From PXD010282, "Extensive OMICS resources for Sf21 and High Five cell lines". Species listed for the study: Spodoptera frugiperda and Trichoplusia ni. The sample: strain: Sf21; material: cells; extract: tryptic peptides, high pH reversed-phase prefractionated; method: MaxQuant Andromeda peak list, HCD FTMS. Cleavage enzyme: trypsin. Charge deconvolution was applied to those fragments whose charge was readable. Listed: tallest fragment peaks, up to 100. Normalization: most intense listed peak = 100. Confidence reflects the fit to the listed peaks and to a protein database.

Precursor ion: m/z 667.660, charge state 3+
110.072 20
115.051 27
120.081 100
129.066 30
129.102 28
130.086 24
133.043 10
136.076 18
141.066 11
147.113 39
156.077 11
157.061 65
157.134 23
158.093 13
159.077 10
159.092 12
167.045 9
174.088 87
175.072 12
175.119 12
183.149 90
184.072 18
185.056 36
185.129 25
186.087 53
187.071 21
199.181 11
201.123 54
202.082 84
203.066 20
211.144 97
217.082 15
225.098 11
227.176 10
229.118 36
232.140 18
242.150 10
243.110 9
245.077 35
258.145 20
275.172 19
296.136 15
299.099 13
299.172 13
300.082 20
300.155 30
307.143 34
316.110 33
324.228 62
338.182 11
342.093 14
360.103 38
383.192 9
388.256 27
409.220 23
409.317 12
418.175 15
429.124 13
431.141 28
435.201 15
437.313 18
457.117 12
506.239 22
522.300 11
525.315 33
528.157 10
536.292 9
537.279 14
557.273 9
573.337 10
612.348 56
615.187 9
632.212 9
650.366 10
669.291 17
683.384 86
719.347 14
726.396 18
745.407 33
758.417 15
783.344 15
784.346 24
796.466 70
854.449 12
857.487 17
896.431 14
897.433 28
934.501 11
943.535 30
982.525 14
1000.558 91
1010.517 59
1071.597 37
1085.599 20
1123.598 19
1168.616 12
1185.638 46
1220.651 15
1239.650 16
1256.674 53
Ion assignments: y1 +K = 147.113 | y2 +Q = 275.172 | y3 +L = 388.256 | y4 +H = 525.315 | y5 +S = 612.348 | y6 +A = 683.384 | y7 +L = 796.466 | y8 +F = 943.535 | y9 +G = 1000.558 | y10 +A = 1071.597 | y11 +N = 1185.638 | y12 +A = 1256.674 | b2 +NS = 202.082 | b6 = 632.212 | y1-H2O = 129.102 | y1-NH3 = 130.086 | y2-NH3 = 258.145 | y11-NH3 = 1168.616 | y12-NH3 = 1239.650 | b2-H2O = 184.072 | b2-NH3 = 185.056 | b3-H2O = 299.099 | b3-NH3 = 300.082 | b4-NH3 = 429.124 | b6-NH3 = 615.187 | a2 = 174.088 | int. NAG = 243.110 | int. ASH = 296.136 | int. LAN = 299.172 | int. DAL = 300.155 | int. SHL = 338.182 | int. DED-H2O = 342.093 | int. DED = 360.103 | int. LASH = 409.220 | int. DEDA = 431.141 | imm(H) = 110.072 | imm(F) = 120.081
Hits:
#1 NSDEDALANAGFLASHLQK - 99%
PTMs: none
Share of listed intensity explained: 47%
Bonds covered: 14 of 18
Measured neutral mass: 1999.958 Da